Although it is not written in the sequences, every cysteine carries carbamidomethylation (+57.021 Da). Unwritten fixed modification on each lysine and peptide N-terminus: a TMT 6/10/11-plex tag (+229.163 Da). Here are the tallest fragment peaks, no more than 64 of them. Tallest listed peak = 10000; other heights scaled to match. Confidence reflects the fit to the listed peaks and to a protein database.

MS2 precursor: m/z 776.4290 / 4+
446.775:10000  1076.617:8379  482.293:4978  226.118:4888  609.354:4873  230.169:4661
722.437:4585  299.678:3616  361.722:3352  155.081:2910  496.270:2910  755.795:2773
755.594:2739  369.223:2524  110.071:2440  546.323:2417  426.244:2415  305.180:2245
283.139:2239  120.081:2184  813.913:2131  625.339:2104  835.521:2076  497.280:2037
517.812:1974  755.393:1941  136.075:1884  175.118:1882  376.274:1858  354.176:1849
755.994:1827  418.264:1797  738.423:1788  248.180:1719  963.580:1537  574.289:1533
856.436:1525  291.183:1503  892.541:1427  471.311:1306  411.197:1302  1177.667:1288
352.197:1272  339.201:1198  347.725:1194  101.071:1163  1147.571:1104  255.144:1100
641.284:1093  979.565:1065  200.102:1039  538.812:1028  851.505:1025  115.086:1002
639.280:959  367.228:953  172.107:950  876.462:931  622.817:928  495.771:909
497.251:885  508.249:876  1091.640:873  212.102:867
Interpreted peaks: 175.118 y1+ +R, 369.223 y3+ +PP, 426.244 y4+ +G, 497.280 y5+ +A, 625.339 y6+ +Q, 738.423 y7+ +L, 851.505 y8+ +L, 979.565 y10+ +GA, 1076.617 y11+ +P, 538.812 y11++, 1177.667 y12+ +T, 367.228 b1+ +H, 496.270 b2+ +E, 609.354 b3+ +L, 305.180 b3++, 722.437 b4+ +L, 361.722 b4++, 835.521 b5+ +L, 418.264 b5++, 892.541 b6+ +G, 446.775 b6++, 963.580 b7+ +A, 482.293 b7++, 517.812 b8++ +A, 1091.640 b9+ +G, 546.323 b9++, 255.144 y2-NH3+, 352.197 y3-NH3+, 155.081 internal GP, 172.107 internal QA-CO, 200.102 internal QA, 212.102 internal GPG, 226.118 internal PQ, 283.139 internal GPQ, 339.201 internal PGAL, 354.176 internal PQQ, 411.197 internal GPQQ, 508.249 internal PGAGPQ, 101.071 Q immonium, 110.071 H immonium, 230.169 intact tag
Top hit: HELLLGAAGAGPGAGPQQATPGALLQAGPPR
Est. probability: 99%
Mods: only the fixed ones; Formula: C134[13C]4H225N40[15N]O40; Calculated monoisotopic mass: 3101.6937 Da; Error: -2.2 ppm; Bonds covered: 19 of 30; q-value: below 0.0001; Protein match: U5 small nuclear ribonucleoprotein 40 kDa protein (Snrnp40, Q6PE01); Residues: 22-52; Measured neutral mass: 3101.687 Da; Residues the ladder does not order: A10-A19, G22-A23

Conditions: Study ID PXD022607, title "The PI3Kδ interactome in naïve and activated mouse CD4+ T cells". Sample: Mus musculus. Experimental condition: material: CD4+ T cell blasts; extract: streptavidin affinity purification; mixed: p110δ-AviTag vs control pull-down, unstimulated vs TCR-stimulated. Proteolysis was carried out with trypsin. Peptides were fragmented with HCD and the spectra were recorded on Q Exactive Plus.